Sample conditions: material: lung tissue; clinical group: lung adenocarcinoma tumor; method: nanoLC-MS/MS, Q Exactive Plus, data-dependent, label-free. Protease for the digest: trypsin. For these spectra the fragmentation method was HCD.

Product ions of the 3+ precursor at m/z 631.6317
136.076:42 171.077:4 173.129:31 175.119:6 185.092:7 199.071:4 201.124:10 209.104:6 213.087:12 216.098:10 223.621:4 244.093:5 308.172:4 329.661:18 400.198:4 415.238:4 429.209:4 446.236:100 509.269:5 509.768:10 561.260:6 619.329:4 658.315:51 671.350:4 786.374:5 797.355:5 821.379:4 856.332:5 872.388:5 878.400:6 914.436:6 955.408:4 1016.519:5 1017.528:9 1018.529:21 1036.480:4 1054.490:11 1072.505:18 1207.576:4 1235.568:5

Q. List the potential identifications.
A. TVYVHAN[Deamidated]QTGYPDPSSR
Estimated probability: 0.95

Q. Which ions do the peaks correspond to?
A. 175.12 -> y1, 446.24 -> y4, 223.62 -> y4++, 561.26 -> y5, 658.32 -> y6, 329.66 -> y6++, 821.38 -> y7, 878.40 -> y8, 201.12 -> b2, 671.35 -> b6, 786.37 -> b7, 914.44 -> b8, 1072.51 -> b10, 1235.57 -> b11, 429.21 -> y4-NH3, 1054.49 -> b10-H2O, 173.13 -> a2, 1207.58 -> a11, 185.09 -> internal PS, 209.10 -> internal HA, 213.09 -> internal PD, 216.10 -> internal N[Deamidated]Q-CO, 244.09 -> internal N[Deamidated]Q, 308.17 -> internal VHA, 400.20 -> internal YVH, 136.08 -> imm. Y